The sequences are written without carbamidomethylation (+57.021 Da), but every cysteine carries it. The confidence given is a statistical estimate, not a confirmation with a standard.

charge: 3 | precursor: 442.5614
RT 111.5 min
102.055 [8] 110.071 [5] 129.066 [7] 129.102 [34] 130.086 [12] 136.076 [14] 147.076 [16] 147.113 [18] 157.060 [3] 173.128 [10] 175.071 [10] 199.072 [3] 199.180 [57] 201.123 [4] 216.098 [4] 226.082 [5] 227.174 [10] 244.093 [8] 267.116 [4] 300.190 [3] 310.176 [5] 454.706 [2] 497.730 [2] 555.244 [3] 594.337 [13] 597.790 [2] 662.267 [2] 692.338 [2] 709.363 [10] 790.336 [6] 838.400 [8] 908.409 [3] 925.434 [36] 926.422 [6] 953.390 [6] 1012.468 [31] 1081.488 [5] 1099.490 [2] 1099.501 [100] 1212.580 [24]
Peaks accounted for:
147.113 → y1 +K
310.176 → y2 +Y
594.337 → y4 +RQ
709.363 → y5 +D
838.400 → y6 +E
925.434 → y7 +S
1012.468 → y8 +S
1099.501 → y9 +S
1212.580 → y10 +L
227.174 → b2 +LL
129.102 → y1-H2O
130.086 → y1-NH3
147.076 → y2-NH3++
692.338 → y5-NH3
908.409 → y7-NH3
454.706 → y7-NH3++
497.730 → y8-H2O++
1081.488 → y9-H2O
597.790 → y10-H2O++
199.180 → a2
157.060 → internal-SS-H2O
173.128 → internal-LS-CO
175.071 → internal-SS
201.123 → internal-LS
102.055 → imm(E)
136.076 → imm(Y)
Best candidate: LLSSSEDRQYK 99%
Mods: none
Mass error: +0.1 ppm
Share of listed intensity explained: 87%
Cleavages seen: 9 of 10
Measured neutral mass: 1324.662 Da
Stretches of unproven order: R8-Q9

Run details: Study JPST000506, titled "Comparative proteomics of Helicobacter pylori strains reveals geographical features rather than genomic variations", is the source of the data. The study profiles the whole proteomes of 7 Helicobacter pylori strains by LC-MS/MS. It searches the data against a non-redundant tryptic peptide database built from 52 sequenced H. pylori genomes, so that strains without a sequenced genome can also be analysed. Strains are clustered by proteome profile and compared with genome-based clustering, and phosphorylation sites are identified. The sample: organism: Helicobacter pylori. Digest: trypsin.